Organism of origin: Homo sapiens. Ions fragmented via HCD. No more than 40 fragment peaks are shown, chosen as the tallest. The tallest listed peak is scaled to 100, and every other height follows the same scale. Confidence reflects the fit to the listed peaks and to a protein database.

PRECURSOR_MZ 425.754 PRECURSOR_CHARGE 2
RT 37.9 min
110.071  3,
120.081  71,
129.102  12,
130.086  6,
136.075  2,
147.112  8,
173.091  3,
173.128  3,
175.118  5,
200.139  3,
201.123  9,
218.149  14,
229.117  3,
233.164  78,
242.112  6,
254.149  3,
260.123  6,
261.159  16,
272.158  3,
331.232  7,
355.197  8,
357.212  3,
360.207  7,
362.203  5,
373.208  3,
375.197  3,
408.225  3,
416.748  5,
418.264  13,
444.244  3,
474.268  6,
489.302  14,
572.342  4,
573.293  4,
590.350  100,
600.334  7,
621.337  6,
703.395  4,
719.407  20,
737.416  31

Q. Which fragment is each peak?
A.
590.35: y6
233.16: a2
120.08: imm. F
737.42: y7
719.41: y7-H2O
261.16: b2
218.15: y2
489.30: y5
418.26: y4
129.10: y1-H2O
201.12: y2-NH3
147.11: y1
360.21: y7-H2O²⁺
331.23: y3
260.12: TAS internal
242.11: TAS-H2O internal
130.09: y1-NH3
416.75: p-H2O²⁺
362.20: b3
572.34: y6-H2O
272.16: ASL internal
173.09: TA internal
373.21: TASL internal
254.15: ASL-H2O internal
200.14: y2-H2O

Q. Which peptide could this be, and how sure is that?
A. LFTASLAK, 99%

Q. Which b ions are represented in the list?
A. b2 and b3.